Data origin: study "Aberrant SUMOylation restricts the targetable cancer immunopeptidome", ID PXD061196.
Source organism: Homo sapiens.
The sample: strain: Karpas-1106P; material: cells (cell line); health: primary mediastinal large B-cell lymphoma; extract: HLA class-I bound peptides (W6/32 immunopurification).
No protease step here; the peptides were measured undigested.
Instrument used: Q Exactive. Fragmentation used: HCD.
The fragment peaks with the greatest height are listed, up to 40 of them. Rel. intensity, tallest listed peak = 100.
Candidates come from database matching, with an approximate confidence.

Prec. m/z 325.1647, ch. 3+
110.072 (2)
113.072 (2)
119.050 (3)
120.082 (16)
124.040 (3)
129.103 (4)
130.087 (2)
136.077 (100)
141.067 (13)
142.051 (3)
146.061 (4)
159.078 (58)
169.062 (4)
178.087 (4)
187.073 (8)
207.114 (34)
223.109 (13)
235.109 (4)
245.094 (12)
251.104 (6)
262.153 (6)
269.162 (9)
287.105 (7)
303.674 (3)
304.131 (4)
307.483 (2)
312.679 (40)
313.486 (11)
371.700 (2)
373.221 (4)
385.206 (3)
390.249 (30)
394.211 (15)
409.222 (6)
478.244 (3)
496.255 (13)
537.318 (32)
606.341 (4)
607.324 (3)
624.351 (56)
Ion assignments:
m/z 390.249: y3
m/z 537.318: y4
m/z 269.162: y4++
m/z 624.351: y5
m/z 312.679: y5++
m/z 394.211: y6++
m/z 187.073: b2
m/z 129.103: y1-H2O
m/z 130.087: y1-NH3
m/z 373.221: y3-NH3
m/z 606.341: y5-H2O
m/z 607.324: y5-NH3
m/z 303.674: y5-H2O++
m/z 385.206: y6-H2O++
m/z 169.062: b2-H2O
m/z 159.078: a2
m/z 207.114: internal AY-CO
m/z 223.109: internal YS-CO
m/z 235.109: internal AY
m/z 251.104: internal YS
m/z 478.244: internal SFSR
m/z 120.082: imm(F)
m/z 136.077: imm(Y)
Interpretation: DAYSFSRK
ID confidence: 0.99
Modified residues: none
Formula: C43H64N12O14
Monoisotopic mass: 972.4665 Da
Precursor mass error: +5.9 ppm
Cleavages seen: 4 of 7
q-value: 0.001
Precursor neutral mass: 972.472 Da
Stretches of unproven order: D1-A2, S6-K8